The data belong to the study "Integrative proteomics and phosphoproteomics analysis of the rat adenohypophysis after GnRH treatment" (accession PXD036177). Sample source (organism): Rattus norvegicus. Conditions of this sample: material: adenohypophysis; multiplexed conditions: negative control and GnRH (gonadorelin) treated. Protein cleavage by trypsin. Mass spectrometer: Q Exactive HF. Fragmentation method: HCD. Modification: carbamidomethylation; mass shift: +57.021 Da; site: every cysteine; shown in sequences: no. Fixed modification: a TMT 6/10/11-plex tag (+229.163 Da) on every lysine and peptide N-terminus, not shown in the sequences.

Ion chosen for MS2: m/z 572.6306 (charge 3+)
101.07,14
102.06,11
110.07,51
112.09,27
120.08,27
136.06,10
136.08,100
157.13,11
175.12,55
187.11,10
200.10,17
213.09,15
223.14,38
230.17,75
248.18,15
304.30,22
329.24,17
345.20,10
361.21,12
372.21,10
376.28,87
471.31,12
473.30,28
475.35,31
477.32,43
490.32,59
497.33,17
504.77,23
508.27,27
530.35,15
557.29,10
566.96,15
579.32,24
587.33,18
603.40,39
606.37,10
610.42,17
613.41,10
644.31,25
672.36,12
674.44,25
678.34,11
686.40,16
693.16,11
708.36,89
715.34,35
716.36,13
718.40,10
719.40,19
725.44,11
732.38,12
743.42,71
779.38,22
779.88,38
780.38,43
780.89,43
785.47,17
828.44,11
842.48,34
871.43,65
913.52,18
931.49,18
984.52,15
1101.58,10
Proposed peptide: MFAEYLASENRR [very strong]
Calculated mass: 1714.8664 Da | Precursor error: +2.1 ppm | Share of listed intensity explained: 39% | Cleavages seen: 7 of 11 | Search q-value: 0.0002 | Order taken from the database: F2-A3, A7-E9, N10-R11
Explained peaks: immonium E (102.06) | immonium R-NH3 (112.09) | immonium F (120.08) | immonium Y (136.08) | y1 (175.12) | y3++ (223.14) | tag ion (230.17) | b1 (361.21) | y8++ (504.77) | precursor-NH3+++ (566.96) | b3 (579.32) | y5-NH3 (644.31) | y11++ (678.34) | b4 (708.36) | y6-NH3 (715.34) | y6 (732.38) | y7-NH3 (828.44) | b5 (871.43) | b6 (984.52)